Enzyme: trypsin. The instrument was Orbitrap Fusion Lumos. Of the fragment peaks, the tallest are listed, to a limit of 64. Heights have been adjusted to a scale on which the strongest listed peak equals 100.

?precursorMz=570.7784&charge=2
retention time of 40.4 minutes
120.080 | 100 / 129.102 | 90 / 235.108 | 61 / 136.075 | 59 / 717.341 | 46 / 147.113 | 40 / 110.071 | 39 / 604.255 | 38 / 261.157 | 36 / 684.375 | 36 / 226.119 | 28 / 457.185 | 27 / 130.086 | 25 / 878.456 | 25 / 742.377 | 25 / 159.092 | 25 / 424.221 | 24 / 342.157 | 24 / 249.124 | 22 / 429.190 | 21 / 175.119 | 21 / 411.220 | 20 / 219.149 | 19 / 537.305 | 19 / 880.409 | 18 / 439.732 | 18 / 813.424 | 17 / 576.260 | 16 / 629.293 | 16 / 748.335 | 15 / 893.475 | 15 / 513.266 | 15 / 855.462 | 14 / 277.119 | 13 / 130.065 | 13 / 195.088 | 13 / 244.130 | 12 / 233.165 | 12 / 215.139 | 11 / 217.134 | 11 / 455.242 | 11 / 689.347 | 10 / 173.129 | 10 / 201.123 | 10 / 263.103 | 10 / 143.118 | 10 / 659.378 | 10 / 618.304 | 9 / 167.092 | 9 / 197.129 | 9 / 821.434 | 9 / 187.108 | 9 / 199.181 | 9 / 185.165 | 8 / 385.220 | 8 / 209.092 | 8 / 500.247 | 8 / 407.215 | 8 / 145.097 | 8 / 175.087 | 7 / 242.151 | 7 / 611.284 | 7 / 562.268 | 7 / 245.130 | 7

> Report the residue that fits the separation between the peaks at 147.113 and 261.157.
Here the gap is 114.044, a match for asparagine (N) with its residue mass of 114.043.

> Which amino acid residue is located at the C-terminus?
Lysine, i.e. K.

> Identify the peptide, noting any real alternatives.
DFGHFLYNK
Estimated confidence: firm, 99%

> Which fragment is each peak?
immonium H 110.07
immonium F 120.08
y1-H2O 129.10
y1-NH3 130.09
immonium Y 136.08
y1 147.11
internal-GH-CO 167.09
internal-GH 195.09
a2 235.11
y2-NH3 244.13
y2 261.16
b2 263.10
internal-FGH 342.16
y6^2 411.22
y3 424.22
a4 429.19
y7^2 439.73
internal-GHFL 455.24
b4 457.19
y8^2 513.27
y4 537.31
precursor-NH3^2 562.27
a5 576.26
b5 604.26
y5 684.38
a6 689.35
b6 717.34
y6 821.43
y7 878.46
b7 880.41

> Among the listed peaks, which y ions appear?
y1, y2, y3, y4, y5, y6, y7 and y8.

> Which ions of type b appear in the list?
b2, b4, b5, b6 and b7.